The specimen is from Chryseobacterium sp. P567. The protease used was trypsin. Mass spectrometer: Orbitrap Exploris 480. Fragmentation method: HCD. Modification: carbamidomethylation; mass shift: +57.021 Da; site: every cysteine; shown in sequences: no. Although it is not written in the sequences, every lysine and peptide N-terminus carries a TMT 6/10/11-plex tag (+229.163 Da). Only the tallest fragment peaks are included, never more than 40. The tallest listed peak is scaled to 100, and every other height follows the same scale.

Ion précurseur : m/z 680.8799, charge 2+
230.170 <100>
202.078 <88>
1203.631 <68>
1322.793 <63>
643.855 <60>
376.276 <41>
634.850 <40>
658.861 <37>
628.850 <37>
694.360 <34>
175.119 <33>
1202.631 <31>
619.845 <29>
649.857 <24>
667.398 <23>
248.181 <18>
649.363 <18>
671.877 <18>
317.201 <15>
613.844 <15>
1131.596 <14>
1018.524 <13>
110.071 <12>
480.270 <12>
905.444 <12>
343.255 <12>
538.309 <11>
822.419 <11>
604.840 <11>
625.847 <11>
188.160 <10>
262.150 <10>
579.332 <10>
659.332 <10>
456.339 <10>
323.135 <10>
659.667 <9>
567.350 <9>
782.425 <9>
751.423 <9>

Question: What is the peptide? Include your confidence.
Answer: SYVDQYK (almost certain, 99%)

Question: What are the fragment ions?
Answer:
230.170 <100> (tag ion)
202.078 <88> (none)
1203.631 <68> (none)
1322.793 <63> (none)
643.855 <60> (none)
376.276 <41> (y1+)
634.850 <40> (none)
658.861 <37> (none)
628.850 <37> (none)
694.360 <34> (b4+)
175.119 <33> (none)
1202.631 <31> (none)
619.845 <29> (none)
649.857 <24> (none)
667.398 <23> (y3+)
248.181 <18> (none)
649.363 <18> (none)
671.877 <18> (p-H2O++)
317.201 <15> (b1+)
613.844 <15> (none)
1131.596 <14> (none)
1018.524 <13> (none)
110.071 <12> (none)
480.270 <12> (b2+)
905.444 <12> (none)
343.255 <12> (none)
538.309 <11> (none)
822.419 <11> (b5+)
604.840 <11> (none)
625.847 <11> (none)
188.160 <10> (none)
262.150 <10> (none)
579.332 <10> (b3+)
659.332 <10> (none)
456.339 <10> (none)
323.135 <10> (none)
659.667 <9> (none)
567.350 <9> (none)
782.425 <9> (y4+)
751.423 <9> (none)

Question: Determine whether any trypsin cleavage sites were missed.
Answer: It has none.